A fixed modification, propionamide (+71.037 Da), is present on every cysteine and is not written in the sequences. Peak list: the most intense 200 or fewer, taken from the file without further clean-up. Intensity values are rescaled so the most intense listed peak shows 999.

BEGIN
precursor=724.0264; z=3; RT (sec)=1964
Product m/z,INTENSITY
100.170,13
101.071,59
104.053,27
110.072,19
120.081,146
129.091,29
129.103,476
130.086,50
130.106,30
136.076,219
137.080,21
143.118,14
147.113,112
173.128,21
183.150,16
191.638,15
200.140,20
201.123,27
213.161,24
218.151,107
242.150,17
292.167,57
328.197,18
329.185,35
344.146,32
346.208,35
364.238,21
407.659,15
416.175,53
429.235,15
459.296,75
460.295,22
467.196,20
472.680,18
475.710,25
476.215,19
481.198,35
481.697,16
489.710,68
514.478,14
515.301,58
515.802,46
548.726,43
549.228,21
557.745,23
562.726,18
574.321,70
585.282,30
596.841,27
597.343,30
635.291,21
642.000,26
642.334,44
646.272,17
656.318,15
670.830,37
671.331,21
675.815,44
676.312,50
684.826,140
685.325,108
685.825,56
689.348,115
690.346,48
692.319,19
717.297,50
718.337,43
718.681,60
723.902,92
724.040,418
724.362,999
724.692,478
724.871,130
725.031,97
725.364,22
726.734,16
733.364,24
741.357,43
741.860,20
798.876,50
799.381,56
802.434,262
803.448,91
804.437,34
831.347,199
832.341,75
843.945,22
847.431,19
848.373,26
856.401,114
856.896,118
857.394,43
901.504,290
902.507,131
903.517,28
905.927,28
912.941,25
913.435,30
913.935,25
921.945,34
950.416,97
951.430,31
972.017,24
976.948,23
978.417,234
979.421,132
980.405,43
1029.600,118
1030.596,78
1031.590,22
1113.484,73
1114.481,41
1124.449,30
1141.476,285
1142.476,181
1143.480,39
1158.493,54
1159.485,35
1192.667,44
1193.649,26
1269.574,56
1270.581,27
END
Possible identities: {"MDRENANFYKVLDDLQAK": "high, 99%"}
Modified residues: none
Calculated monoisotopic mass: 2169.0525 Da
Mass error: +2.3 ppm
Bonds covered: 13 of 17
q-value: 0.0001
Protein match: Elongation factor G (SAMN02745219_00901, A0A1M6DGA6)
Residues: 136-153
Order not shown by the fragments: M1-N5
Peak labels: y_1 = 147.113 | y_2 = 218.151 | y_3 = 346.208 | y_4 = 459.296 | y_5 = 574.321 | y_6 = 689.348 | y_7 = 802.434 | y_8 = 901.504 | y_9 = 1029.600 | y_9 2+ = 515.301 | y_10 = 1192.667 | y_10 2+ = 596.841 | b_5 = 646.272 | b_6 = 717.297 | b_7 = 831.347 | b_7 2+ = 416.175 | b_8 = 978.417 | b_8 2+ = 489.710 | b_9 = 1141.476 | b_10 = 1269.574 | b_10 2+ = 635.291 | b_11 2+ = 684.826 | b_12 2+ = 741.357 | b_13 2+ = 798.876 | b_14 2+ = 856.401 | b_15 2+ = 912.941 | y_1-H2O = 129.103 | y_1-NH3 = 130.086 | y_2-H2O = 200.140 | y_2-NH3 = 201.123 | y_3-H2O = 328.197 | y_3-NH3 = 329.185 | b_7-NH3 2+ = 407.659 | b_8-NH3 2+ = 481.198 | b_9-NH3 = 1124.449 | b_9-NH3 2+ = 562.726 | b_11-H2O 2+ = 675.815 | b_11-NH3 2+ = 676.312 | a_8 = 950.416 | a_9 = 1113.484 | int VL = 213.161 | int LQ = 242.150 | int YK = 292.167 | int LDD = 344.146 | immonium Q = 101.071 | immonium M = 104.053 | immonium F = 120.081 | immonium Y = 136.076 | y_1-H2O iso1 = 130.106 | immonium Y iso1 = 137.080 | y_4 iso1 = 460.295 | b_8-NH3 2+ iso1 = 481.697 | y_9 2+ iso1 = 515.802 | y_10 2+ iso1 = 597.343 | b_11 2+ iso1 = 685.325 | b_11 2+ iso2 = 685.825 | y_6 iso1 = 690.346 | b_12 2+ iso1 = 741.860 | b_13 2+ iso1 = 799.381 | b_14 2+ iso1 = 856.896 | b_14 2+ iso2 = 857.394 | y_8 iso1 = 902.507 | y_8 iso2 = 903.517 | b_15 2+ iso1 = 913.435 | b_15 2+ iso2 = 913.935 | b_8 iso1 = 979.421 | y_9 iso1 = 1030.596 | y_9 iso2 = 1031.590 | a_9 iso1 = 1114.481 | b_9 iso1 = 1142.476 | b_9 iso2 = 1143.480 | b_10 iso1 = 1270.581

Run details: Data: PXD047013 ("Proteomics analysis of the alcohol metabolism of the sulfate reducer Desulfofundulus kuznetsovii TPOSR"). The sample material stems from Desulfofundulus sp. TPOSR. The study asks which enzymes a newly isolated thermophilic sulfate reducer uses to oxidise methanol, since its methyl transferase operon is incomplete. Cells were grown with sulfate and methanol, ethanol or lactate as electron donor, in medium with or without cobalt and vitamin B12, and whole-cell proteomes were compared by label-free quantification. Experimental condition: strain: TPOSR (DSM 110707); genome: GCF_011393055.1; material: cells; treatment: lactate (20 mM) as electron donor; time: mid-exponential phase. The protein sample was treated with trypsin for digestion. The fragmentation method was HCD, and the measurements were made on Orbitrap Exploris 480.